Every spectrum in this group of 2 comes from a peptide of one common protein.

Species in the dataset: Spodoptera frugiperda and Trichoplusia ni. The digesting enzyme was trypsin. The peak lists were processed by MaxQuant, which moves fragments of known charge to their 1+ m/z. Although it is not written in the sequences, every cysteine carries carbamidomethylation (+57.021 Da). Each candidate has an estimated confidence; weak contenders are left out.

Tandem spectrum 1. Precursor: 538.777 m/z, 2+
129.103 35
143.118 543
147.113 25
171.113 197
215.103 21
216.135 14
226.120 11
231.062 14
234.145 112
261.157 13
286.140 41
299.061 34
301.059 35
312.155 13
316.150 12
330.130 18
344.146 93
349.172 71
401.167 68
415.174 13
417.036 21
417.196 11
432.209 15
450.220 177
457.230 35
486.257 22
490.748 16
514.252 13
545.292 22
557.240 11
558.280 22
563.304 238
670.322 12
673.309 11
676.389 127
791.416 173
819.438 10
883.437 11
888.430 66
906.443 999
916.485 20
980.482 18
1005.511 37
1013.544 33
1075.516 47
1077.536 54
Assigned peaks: [(129.103, "y1-18"), (143.118, "a2"), (147.113, "y1"), (171.113, "b2"), (215.103, "internal-VD"), (216.135, "y2-18"), (231.062, "internal-DD"), (234.145, "y2"), (286.140, "b3"), (330.130, "internal-VDD"), (344.146, "internal-DDI"), (349.172, "y3"), (401.167, "b4"), (417.196, "internal-LTDS"), (432.209, "y4-18"), (450.220, "y4"), (457.230, "internal-DDIL"), (486.257, "a5"), (514.252, "b5"), (545.292, "y5-18"), (563.304, "y5"), (676.389, "y6"), (791.416, "y7"), (888.430, "y8-18"), (906.443, "y8"), (1005.511, "y9")]
Call: AVDDILTDSK
Chance of being right: 99%

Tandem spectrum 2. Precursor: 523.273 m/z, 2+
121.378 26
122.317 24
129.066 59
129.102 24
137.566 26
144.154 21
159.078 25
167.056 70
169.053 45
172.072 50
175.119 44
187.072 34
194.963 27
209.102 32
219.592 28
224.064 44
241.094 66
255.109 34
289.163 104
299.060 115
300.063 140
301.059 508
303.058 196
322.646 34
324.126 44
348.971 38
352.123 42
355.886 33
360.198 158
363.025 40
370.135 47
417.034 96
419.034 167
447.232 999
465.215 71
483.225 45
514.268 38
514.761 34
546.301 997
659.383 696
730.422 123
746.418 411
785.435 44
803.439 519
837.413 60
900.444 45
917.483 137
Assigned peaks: [(129.066, "b2"), (159.078, "internal-SA"), (172.072, "internal-NG"), (175.119, "y1"), (289.163, "y3"), (360.198, "y4"), (370.135, "b5-17"), (447.232, "y5"), (483.225, "b6-17"), (514.268, "p-18^2+"), (514.761, "p-17^2+"), (546.301, "y6"), (659.383, "y7"), (746.418, "y8"), (785.435, "y9-18"), (803.439, "y9"), (917.483, "y10")]
Call: GANGSLVSAGGR
Chance of being right: 99%

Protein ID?
Trifunctional purine biosynthetic protein adenosine-3 (LOC113499068, A0A7E5W3W1, Trichoplusia ni).

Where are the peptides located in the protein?
AVDDILTDSK (171-180), GANGSLVSAGGR (377-388).

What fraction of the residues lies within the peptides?
22 out of 1374 residues (2%).